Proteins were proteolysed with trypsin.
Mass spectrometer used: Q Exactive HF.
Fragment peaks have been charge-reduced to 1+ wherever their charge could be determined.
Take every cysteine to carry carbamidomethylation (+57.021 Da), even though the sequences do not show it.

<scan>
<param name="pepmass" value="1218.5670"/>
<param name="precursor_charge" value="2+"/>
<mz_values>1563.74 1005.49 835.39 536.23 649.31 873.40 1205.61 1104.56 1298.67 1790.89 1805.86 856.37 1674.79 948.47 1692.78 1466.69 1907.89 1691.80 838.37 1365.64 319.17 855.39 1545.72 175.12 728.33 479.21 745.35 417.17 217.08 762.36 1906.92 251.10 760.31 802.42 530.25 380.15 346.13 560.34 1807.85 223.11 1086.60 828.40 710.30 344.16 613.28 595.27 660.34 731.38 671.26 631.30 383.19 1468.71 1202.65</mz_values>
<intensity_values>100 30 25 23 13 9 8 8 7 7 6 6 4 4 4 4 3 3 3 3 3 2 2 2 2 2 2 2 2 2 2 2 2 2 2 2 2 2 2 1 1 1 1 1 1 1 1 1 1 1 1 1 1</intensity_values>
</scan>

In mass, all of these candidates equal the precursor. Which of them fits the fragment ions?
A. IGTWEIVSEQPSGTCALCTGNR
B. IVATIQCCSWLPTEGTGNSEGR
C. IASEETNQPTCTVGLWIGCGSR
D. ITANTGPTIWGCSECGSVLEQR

Candidate C.

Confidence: high, 99%
Matched peaks:
175.12 → y1
217.08 → int(SE)
319.17 → y3
344.16 → int(TNQ)
346.13 → int(SEE)
383.19 → b4-18
417.17 → int(ASEE)
479.21 → y4
530.25 → b5
536.23 → y5
613.28 → b6-18
631.30 → b6
649.31 → y6
745.35 → b7
835.39 → y7
855.39 → b8-18
856.37 → b8-17
873.40 → b8
948.47 → y8
1005.49 → y9
1104.56 → y10
1205.61 → y11
1365.64 → y12
1466.69 → y13
1545.72 → y14-18
1563.74 → y14
1674.79 → y15-17
1691.80 → y15
1805.86 → y16
1906.92 → y17